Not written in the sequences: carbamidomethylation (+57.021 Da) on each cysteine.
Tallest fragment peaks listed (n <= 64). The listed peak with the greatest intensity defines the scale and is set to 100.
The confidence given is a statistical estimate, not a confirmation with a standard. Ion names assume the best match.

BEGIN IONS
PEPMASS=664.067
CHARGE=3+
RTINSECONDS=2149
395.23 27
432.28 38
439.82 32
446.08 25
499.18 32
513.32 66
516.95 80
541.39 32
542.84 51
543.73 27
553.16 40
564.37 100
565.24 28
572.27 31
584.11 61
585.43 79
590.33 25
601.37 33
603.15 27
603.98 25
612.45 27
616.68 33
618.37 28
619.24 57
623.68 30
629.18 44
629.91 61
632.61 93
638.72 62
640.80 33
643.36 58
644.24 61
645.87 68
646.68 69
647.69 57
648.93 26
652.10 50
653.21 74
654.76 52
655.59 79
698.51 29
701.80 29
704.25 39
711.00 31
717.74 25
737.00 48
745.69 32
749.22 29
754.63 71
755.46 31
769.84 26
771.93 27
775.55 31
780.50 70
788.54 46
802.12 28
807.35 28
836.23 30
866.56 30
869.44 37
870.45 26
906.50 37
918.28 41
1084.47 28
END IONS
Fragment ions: y4 513.32 | y7 754.63 | y8 869.44 | y9 2+ 499.18 | y10 1084.47 | y10 2+ 542.84 | y15 2+ 769.84 | b8 807.35 | b9 906.50 | b14 2+ 704.25 | b6-NH3 590.33 | y11 3+ or b8-H2O 2+ 395.23 | y7 isotope 755.46 | y8 isotope 870.45
Candidate: RKPAGPSLVSQDGLAPLKR, 99%
Explained intensity: 19%
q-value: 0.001

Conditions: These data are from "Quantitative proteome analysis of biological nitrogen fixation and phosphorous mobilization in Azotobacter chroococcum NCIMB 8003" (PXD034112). Experimental condition: organism: Azotobacter chroococcum; strain: NCIMB 8003; material: cells. The proteins had been digested by trypsin. Acquisition: CID on Orbitrap Fusion. The fragment scans are low resolution (about ±0.5 m/z).